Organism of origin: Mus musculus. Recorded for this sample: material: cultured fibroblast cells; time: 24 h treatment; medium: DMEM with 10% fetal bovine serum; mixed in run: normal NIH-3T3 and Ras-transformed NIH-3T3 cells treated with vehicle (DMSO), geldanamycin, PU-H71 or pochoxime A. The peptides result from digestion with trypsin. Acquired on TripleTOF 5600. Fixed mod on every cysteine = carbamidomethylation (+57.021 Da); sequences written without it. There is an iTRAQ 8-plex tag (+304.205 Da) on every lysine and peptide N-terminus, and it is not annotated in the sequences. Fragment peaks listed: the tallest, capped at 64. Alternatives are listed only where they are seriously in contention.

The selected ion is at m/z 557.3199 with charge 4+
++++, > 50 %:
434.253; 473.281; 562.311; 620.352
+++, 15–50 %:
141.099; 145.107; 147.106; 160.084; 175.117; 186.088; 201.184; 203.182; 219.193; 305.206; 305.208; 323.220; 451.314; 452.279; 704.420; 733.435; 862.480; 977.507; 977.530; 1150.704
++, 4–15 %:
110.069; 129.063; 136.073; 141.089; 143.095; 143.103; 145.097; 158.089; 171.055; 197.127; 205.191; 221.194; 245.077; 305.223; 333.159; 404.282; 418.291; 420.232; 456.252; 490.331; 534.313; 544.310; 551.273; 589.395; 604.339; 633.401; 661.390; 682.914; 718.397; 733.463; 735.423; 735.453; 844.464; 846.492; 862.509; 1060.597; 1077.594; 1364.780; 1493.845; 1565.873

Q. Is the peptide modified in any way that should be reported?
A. No modification to report.

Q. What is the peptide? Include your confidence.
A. EQVGKVDEIFGQLR (prob. 0.99)

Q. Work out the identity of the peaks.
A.
y1 175.12
y4 473.28
y5 620.35
y6 733.44
y7 862.48
y8 977.51
y11 1565.87
b1 434.25
b2 562.31
b3 661.39
b4 718.40
b5 1150.70
b7 1364.78
b7++ 682.91
b8 1493.85
y4-NH3 456.25
y7-H2O 844.46
b2-H2O 544.31
a2 534.31
GQ internal 186.09
DE internal 245.08
GK internal 490.33
VGK internal 589.40
GKVD internal 704.42

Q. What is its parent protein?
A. H/ACA ribonucleoprotein complex subunit 1 (Gar1, Q9CY66), residues 119 to 132.

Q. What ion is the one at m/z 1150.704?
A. The ion b5 gives the peak at m/z 1150.704; it corresponds to the first 5 residues (EQVGK), charge 1+.

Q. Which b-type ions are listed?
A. b1, b2, b3, b4, b5, b7 and b8.